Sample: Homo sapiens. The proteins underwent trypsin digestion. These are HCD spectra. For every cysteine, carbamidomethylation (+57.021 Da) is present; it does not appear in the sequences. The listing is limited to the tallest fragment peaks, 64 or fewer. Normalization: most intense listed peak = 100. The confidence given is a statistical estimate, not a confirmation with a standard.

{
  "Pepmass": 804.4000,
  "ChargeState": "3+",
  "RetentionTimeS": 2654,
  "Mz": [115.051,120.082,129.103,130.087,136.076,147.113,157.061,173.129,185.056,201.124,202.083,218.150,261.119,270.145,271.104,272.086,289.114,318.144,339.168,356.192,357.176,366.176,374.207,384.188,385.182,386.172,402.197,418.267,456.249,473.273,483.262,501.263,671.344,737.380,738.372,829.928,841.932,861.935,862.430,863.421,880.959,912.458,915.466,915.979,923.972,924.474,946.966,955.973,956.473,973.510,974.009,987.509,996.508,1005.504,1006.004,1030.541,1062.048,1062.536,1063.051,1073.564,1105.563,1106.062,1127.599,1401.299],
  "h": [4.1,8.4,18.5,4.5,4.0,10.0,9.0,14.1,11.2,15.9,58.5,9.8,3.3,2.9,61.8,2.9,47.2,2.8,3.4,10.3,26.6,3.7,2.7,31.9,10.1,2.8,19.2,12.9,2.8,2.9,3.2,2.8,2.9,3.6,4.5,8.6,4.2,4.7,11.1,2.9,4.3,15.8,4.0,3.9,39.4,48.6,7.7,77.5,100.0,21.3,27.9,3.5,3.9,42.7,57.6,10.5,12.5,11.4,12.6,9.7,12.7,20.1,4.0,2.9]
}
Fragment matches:
- y(1), 147.113
- y(2), 218.150
- y(4), 418.267
- y(14)²⁺, 861.935
- y(15)²⁺, 912.458
- y(16)²⁺, 955.973
- y(17)²⁺, 1005.504
- y(18)²⁺, 1062.048
- y(19)²⁺, 1105.563
- y(19)³⁺, 737.380
- b(2), 202.083
- b(3), 289.114
- b(4), 402.197
- b(5), 501.263
- y(1)-H2O, 129.103
- y(1)-NH3, 130.087
- y(2)-NH3, 201.124
- y(14)-CH4SO²⁺, 829.928
- y(16)-CH4SO²⁺, 923.972
- y(16)-H2O²⁺, 946.966
- y(17)-CH4SO²⁺, 973.510
- y(17)-H2O²⁺, 996.508
- y(19)-CH4SO²⁺, 1073.564
- b(2)-NH3, 185.056
- b(3)-H2O, 271.104
- b(3)-NH3, 272.086
- b(4)-H2O, 384.188
- b(5)-H2O, 483.262
- b(7)-H2O, 671.344
- a(3), 261.119
- a(5), 473.273
- Imm-F, 120.082
- Imm-Y, 136.076
- y(16)-CH4SO²⁺+i, 924.474
- y(16)²⁺+i, 956.473
- y(17)-CH4SO²⁺+i, 974.009
- y(17)²⁺+i, 1006.004
- y(19)²⁺+i, 1106.062
ID: SNSLVSTFTM(ox)EKRGFYESLAK
Match confidence: very likely
Precursor mass error: -2.4 ppm
Backbone bonds with an ion: 9 of 20
From protein: Pleckstrin homology domain-containing family A member 1 (PLEKHA1, Q9HB21)
Neutral mass: 2410.178 Da
Stretches of unproven order: S1-N2, F8-E17, S18-L19